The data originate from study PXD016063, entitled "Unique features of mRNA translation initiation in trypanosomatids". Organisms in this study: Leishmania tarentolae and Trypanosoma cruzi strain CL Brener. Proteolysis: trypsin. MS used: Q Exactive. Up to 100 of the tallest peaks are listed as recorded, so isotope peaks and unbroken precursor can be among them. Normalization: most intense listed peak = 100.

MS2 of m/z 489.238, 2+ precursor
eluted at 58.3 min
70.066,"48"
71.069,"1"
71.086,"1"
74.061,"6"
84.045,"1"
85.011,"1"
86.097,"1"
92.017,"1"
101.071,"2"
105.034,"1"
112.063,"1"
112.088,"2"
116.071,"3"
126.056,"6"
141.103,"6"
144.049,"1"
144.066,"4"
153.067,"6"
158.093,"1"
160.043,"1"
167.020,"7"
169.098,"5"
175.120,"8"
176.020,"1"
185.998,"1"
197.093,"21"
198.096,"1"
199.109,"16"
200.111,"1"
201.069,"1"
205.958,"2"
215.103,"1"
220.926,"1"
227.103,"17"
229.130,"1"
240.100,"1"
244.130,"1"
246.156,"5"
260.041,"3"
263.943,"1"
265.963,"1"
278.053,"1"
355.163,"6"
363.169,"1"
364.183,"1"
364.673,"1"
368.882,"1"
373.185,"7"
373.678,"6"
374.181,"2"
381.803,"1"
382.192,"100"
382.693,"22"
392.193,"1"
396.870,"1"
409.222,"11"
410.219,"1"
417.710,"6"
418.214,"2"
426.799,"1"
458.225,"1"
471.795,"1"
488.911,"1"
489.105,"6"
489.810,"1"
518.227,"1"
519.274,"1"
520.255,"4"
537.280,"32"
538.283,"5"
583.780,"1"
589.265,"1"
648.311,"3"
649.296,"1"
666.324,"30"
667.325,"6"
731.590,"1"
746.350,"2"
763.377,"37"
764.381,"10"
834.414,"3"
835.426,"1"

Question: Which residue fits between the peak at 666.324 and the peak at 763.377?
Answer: The interval measures 97.053 and matches proline (P), residue mass 97.053.

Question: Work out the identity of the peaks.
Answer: 175.120: y1, 246.156: y2, 409.222: y3, 537.280: y4, 666.324: y5, 763.377: y6, 382.192: y6^2+, 834.414: y7, 417.710: y7^2+, 144.066: b1, 215.103: b2, 158.093: y1-17, 229.130: y2-17, 392.193: y3-17, 520.255: y4-17, 648.311: y5-18, 649.296: y5-17, 746.350: y6-17, 373.185: y6-18^2+, 373.678: y6-17^2+, 197.093: b2-18, 116.071: a1, 141.103: int. AP-28, 169.098: int. AP, 199.109: int. PE-28, 227.103: int. PE, 355.163: int. PEQ, 363.169: int. QYA, 518.227: int. PEQY, 589.265: int. PEQYA, 70.066: imm P, 74.061: imm T, 84.045: imm E-18, 101.071: imm Q, 112.088: imm R-17, 71.069: imm P isotope, 198.096: b2-18 isotope, 200.111: int. PE-28 isotope, 374.181: y6-17^2+ isotope, 382.693: y6^2+ isotope, 418.214: y7^2+ isotope, 538.283: y4 isotope, 667.325: y5 isotope, 764.381: y6 isotope

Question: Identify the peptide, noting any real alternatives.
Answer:
1) (+42.01)-TAPEQYAR [0.99]